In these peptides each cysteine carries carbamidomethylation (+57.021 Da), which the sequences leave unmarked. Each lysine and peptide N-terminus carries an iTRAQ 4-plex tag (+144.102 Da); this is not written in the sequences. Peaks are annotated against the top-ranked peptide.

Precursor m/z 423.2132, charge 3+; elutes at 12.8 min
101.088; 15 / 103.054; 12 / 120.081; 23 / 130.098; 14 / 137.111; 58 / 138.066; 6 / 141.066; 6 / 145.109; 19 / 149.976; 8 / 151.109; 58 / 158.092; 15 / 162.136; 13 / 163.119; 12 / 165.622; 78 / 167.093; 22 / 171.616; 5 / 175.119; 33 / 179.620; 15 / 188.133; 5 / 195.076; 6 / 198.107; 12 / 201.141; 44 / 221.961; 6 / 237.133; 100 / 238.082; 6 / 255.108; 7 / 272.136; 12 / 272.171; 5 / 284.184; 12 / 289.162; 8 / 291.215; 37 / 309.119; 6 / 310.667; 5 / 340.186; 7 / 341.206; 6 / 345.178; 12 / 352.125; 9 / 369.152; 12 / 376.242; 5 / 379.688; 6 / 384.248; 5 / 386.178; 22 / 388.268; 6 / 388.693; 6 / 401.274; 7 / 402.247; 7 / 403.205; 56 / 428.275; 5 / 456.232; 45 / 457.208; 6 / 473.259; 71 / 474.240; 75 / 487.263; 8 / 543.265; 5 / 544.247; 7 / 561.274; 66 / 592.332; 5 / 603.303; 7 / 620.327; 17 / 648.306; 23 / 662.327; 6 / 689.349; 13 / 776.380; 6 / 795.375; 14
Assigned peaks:
175.119  y(1)
289.162  y(2)
403.205  y(3)
474.240  y(4)
561.274  y(5)
648.306  y(6)
795.375  y(7)
151.109  b(1)^2+
179.620  b(2)^2+
473.259  b(3)
237.133  b(3)^2+
620.327  b(4)
310.667  b(4)^2+
158.092  y(1)-NH3
272.136  y(2)-NH3
386.178  y(3)-NH3
543.265  y(5)-H2O
544.247  y(5)-NH3
341.206  b(2)-NH3
456.232  b(3)-NH3
603.303  b(4)-NH3
689.349  b(5)-H2O
345.178  b(5)-H2O^2+
776.380  b(6)-H2O
388.693  b(6)-H2O^2+
592.332  a(4)
120.081  imm. F
145.109  intact tag
Sequence: RGDFSSANNR (99%)
Modified residues: only the fixed ones | Chemical formula: C48[13C]3H82N19[15N]O18 | Calculated monoisotopic mass: 1266.6187 Da | Precursor error: -0.7 ppm | Bonds covered: 9 of 9 | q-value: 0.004 | From protein: Fibrinogen alpha chain (FGA, P02671) | Residues the ladder does not order: none

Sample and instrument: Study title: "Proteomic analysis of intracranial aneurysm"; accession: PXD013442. Sample from Homo sapiens. Experimental condition: material: brain vessel tissue; groups in itraq mix: control and three intracranial aneurysm subgroups (pooled). Cleaved with trypsin. Fragment spectra were generated by HCD and measured on LTQ Orbitrap.